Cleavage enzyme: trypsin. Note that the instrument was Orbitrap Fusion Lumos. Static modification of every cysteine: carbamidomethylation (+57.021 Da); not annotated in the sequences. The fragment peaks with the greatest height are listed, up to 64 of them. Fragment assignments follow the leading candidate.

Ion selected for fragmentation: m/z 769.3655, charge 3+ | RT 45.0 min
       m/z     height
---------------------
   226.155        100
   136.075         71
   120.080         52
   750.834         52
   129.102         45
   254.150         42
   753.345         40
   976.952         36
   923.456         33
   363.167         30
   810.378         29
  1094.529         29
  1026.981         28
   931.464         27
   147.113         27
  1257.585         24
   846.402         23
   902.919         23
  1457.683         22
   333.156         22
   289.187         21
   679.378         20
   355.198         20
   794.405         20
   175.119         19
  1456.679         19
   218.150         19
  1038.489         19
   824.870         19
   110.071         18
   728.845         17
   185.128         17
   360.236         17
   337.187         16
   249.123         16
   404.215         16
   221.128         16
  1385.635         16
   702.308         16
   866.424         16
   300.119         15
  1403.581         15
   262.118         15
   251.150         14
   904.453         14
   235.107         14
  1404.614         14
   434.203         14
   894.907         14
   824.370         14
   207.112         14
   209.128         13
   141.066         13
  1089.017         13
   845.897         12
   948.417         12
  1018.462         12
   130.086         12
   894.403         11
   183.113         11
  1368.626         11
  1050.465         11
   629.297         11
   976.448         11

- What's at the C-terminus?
  K = lysine.

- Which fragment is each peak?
  imm. H (110.071), imm. F (120.080), y(1)-H2O (129.102), y(1)-NH3 (130.086), imm. Y (136.075), b(1) (141.066), y(1) (147.113), internal AY-CO (207.112), y(2) (218.150), internal TF-CO (221.128), a(2) (226.155), internal AY (235.107), internal TF (249.123), b(2) (254.150), internal FN (262.118), y(3) (289.187), internal FNA (333.156), b(3)-H2O (337.187), b(3) (355.198), internal TFN (363.167), y(4) (404.215), internal TFNA (434.203), y(10)++ (629.297), y(6) (679.378), y(12)++ (728.845), y(7) (794.405), y(13)++ (810.378), y(14)++ (845.897), y(14)++ 13C (846.402), y(15)-NH3++ (894.403), y(15)-NH3++ 13C (894.907), y(15)++ (902.919), y(8) (931.464), y(16)++ (976.448), y(17)-NH3++ (1018.462), y(17)++ (1026.981), y(9) (1094.529), y(10) (1257.585), y(11)-NH3 (1368.626), y(11) (1385.635), y(12) (1456.679), y(12) 13C (1457.683)

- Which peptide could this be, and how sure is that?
  [+26.0157]-NLTFNAYAQYYHDFKDAAK - 0.90

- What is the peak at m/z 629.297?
  The peak at m/z 629.297 belongs to y(10)++, i.e. the last 10 residues (YYHDFKDAAK), charge 2+.

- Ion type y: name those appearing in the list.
  y1, y2, y3, y4, y6, y7, y8, y9, y10, y11, y12, y13, y14, y15, y16 and y17.